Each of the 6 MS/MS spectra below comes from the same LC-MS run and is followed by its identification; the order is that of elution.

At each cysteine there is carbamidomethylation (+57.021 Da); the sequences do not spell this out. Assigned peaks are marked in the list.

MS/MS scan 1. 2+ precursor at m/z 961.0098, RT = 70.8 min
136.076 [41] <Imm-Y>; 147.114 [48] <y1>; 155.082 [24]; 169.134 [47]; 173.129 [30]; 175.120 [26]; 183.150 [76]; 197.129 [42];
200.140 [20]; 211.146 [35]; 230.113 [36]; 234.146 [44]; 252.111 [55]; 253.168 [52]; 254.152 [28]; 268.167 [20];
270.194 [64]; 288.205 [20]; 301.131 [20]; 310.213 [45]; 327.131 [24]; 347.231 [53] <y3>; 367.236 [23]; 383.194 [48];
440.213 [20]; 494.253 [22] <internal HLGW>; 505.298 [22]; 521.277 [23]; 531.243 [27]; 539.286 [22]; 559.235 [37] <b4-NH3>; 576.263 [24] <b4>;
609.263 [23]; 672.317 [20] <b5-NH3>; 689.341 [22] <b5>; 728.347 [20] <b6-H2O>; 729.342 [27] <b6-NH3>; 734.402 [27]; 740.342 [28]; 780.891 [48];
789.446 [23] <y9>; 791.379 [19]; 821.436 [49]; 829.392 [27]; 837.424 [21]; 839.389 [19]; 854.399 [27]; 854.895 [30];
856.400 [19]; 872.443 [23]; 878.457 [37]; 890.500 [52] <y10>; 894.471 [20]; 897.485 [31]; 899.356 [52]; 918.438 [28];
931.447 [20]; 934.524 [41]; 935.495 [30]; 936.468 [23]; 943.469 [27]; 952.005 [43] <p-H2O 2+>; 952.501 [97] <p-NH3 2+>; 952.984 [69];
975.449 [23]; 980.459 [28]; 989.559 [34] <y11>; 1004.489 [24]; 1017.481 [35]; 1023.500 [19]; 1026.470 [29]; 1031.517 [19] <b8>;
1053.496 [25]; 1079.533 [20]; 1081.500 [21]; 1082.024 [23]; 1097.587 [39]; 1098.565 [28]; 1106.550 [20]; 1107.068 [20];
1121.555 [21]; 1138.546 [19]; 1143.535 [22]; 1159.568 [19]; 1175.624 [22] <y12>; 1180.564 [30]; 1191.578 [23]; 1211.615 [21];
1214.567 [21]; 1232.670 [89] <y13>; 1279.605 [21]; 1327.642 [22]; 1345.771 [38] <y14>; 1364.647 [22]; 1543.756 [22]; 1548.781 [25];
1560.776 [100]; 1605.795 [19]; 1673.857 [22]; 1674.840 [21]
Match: QFYHLGWVTGTGGGISLK
How sure: strong
Not ruled out: n/a

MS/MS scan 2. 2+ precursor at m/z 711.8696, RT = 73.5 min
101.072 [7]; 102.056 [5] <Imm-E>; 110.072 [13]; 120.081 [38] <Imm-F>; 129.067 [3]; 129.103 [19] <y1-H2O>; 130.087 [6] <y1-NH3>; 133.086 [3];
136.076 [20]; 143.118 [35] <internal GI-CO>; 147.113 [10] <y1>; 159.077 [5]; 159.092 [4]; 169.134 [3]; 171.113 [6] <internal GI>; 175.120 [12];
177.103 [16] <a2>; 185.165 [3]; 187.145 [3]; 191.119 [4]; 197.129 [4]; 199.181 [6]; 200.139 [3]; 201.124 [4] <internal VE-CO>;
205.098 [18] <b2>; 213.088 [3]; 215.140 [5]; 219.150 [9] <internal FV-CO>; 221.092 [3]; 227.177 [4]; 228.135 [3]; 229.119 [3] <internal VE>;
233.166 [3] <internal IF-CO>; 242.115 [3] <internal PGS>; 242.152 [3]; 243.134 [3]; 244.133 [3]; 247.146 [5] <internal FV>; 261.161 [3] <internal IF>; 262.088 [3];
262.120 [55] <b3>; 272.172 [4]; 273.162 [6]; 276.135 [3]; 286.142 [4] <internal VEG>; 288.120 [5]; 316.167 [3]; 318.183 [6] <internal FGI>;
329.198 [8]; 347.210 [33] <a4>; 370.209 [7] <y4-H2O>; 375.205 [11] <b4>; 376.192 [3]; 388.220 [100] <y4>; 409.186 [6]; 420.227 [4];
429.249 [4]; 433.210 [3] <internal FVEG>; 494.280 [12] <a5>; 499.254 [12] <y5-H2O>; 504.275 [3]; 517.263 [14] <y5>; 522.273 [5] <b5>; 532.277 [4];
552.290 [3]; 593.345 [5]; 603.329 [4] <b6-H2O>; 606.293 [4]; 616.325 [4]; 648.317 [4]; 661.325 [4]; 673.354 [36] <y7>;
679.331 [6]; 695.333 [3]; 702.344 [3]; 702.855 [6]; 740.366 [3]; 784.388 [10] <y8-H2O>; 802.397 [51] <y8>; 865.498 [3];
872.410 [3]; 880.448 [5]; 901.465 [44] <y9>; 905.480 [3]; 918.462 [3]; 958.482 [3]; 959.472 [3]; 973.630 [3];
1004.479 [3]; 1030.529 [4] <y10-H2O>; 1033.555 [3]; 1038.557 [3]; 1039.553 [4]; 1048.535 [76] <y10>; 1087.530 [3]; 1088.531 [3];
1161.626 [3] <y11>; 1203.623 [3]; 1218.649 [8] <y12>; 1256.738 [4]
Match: GFGIFVEGVEPGSK
How sure: very strong
Not ruled out: n/a

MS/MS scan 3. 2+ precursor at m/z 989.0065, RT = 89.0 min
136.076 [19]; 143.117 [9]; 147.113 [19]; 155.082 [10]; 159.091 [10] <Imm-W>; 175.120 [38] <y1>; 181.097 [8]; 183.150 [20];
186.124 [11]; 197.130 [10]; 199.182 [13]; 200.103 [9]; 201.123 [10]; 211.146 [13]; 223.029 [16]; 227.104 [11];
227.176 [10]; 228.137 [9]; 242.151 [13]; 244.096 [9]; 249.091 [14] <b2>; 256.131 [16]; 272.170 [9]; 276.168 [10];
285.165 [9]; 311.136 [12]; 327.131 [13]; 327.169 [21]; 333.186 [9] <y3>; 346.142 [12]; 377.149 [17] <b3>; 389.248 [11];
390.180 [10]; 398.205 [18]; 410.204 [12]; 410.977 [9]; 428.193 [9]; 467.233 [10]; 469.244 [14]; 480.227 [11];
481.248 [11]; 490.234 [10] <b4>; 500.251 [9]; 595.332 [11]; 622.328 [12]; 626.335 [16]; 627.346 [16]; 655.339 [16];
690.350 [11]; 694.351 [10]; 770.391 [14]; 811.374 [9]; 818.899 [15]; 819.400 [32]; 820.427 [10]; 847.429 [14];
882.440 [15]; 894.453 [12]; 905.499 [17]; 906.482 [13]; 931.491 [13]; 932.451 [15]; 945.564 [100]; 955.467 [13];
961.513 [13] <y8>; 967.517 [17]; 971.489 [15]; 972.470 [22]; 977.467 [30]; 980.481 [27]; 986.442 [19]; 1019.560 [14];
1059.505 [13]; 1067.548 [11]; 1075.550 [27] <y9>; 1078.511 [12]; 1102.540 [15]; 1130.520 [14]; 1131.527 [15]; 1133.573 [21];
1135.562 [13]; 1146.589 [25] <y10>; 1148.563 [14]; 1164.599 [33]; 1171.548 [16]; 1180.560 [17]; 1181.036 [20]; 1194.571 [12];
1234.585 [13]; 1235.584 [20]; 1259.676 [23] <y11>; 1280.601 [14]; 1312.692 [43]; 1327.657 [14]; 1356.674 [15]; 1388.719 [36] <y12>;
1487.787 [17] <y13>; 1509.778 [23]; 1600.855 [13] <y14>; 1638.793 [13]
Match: TM[Oxidation]QLVELANETWLVTGR
How sure: strong
Not ruled out: n/a

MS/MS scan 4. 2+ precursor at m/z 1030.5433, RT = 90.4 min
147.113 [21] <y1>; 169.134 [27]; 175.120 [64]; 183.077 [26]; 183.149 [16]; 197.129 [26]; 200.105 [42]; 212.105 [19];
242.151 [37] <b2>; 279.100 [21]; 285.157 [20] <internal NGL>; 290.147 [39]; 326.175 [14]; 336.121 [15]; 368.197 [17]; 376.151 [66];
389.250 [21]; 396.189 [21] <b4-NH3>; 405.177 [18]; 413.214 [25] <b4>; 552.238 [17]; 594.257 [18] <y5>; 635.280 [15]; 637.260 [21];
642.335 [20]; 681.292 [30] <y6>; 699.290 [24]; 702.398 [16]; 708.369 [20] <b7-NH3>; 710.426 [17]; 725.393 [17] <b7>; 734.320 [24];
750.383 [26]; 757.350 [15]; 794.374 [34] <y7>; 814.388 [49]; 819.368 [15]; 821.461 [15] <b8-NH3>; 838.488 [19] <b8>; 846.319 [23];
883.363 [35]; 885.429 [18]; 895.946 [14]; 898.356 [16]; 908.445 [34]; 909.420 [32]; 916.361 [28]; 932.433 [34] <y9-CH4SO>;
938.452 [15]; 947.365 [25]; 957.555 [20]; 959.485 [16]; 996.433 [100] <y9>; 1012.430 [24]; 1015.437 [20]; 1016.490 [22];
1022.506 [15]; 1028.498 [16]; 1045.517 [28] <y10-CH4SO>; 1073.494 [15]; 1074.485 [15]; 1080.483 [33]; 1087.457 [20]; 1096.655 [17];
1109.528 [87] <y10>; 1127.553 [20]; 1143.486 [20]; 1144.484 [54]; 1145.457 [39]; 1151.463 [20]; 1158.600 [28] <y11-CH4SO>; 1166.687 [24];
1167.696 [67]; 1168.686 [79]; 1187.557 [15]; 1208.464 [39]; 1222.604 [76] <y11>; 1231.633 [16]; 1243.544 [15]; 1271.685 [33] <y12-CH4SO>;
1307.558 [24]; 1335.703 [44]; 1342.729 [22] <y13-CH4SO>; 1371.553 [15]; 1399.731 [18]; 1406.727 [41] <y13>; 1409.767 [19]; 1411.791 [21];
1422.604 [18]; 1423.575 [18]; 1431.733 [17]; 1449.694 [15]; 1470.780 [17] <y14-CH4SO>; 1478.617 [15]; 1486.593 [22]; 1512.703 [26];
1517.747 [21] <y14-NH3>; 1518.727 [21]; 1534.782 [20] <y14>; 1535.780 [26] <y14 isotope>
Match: LQNGLQALLISDLSNM[Oxidation]EGK
How sure: very strong
Not ruled out: n/a

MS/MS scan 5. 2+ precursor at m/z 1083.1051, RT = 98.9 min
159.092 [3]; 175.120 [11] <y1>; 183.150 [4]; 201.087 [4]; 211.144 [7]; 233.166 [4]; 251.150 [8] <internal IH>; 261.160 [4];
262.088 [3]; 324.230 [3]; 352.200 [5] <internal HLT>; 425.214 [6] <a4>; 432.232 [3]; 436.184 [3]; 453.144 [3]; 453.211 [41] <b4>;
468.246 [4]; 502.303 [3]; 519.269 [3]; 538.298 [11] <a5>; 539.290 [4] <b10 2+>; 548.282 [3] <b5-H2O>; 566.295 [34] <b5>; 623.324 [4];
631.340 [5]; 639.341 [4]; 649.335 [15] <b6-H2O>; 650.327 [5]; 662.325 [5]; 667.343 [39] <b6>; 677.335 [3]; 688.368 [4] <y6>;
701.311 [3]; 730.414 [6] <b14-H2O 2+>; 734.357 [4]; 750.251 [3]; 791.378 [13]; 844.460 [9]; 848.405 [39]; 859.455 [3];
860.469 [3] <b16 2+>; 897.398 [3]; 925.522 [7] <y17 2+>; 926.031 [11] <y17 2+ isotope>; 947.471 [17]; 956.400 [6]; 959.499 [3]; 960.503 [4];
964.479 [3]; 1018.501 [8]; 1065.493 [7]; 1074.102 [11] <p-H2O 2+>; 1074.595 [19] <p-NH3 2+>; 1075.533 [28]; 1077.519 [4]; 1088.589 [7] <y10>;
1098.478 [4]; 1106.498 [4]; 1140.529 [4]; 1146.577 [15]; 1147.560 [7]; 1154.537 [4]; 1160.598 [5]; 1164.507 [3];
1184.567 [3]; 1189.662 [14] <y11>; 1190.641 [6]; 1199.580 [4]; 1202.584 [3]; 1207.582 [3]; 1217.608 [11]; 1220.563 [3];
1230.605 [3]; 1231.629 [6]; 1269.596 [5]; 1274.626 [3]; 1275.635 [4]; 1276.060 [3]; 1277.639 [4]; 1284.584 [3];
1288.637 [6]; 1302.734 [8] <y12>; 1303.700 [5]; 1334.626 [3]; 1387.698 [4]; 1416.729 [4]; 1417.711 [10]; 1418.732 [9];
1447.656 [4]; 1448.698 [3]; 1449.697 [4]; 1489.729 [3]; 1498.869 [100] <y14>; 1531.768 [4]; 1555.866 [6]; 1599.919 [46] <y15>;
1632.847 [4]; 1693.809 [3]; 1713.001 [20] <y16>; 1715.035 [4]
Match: DSIHLTPVLTSSILNQLTGR
How sure: very strong
Not ruled out: n/a

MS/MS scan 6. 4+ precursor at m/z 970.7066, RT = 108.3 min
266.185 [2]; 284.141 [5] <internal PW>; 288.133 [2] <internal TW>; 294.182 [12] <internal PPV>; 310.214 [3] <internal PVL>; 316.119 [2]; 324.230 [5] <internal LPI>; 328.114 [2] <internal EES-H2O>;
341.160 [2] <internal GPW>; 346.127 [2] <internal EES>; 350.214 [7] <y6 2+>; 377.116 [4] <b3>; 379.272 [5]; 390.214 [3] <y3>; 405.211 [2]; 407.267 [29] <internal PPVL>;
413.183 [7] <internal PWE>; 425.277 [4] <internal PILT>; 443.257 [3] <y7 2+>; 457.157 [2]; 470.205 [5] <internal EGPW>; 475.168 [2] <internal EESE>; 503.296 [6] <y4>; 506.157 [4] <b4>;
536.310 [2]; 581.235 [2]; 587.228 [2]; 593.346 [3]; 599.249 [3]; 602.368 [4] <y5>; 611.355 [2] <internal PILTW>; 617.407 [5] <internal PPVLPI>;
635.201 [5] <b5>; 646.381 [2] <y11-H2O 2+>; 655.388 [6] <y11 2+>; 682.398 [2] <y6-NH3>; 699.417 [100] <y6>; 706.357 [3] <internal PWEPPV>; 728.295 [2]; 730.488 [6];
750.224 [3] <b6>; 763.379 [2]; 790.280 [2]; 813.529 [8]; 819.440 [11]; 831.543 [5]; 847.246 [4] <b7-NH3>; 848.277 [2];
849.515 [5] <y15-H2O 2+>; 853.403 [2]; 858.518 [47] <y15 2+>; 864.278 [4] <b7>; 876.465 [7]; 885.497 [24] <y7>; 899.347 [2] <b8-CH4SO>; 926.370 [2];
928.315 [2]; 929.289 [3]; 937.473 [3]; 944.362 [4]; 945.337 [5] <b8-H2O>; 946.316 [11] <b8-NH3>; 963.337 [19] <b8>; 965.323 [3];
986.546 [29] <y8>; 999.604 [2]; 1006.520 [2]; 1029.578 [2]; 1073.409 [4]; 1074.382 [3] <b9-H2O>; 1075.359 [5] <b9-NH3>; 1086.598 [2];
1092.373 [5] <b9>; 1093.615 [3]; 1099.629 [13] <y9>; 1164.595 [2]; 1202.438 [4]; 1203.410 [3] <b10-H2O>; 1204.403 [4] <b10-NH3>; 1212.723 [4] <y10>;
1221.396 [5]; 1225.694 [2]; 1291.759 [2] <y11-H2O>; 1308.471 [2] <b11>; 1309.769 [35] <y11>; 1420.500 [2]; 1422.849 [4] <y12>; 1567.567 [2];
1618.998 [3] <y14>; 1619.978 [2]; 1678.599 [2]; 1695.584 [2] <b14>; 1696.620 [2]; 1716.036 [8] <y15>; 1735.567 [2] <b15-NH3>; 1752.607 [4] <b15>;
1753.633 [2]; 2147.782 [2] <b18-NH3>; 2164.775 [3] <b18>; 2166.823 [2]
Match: DNM[Oxidation]EEDNVEESEEEGPWEPPVLPILTWPVLQSR
How sure: very strong
Not ruled out: n/a

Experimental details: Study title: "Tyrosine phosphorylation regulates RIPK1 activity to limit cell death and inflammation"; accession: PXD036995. Source organism: Homo sapiens. The study asks how tyrosine phosphorylation of RIPK1 regulates TNF-induced cell death and inflammation. For the proteomics part, Flag-tagged human RIPK1 was overexpressed in HEK293T cells and immunoprecipitated to identify associated proteins, including candidate kinases, by LC-MS/MS of excised gel bands. Sample details: strain: HEK293T; material: cells; genotype: overexpression of Flag-tagged human RIPK1; treatment: anti-Flag pull-down of Flag-RIPK1; extract: anti-Flag immunoprecipitate, in-gel tryptic digest. Proteins were cut into peptides with trypsin. Tandem mass spectra were obtained on Orbitrap Fusion by means of HCD fragmentation.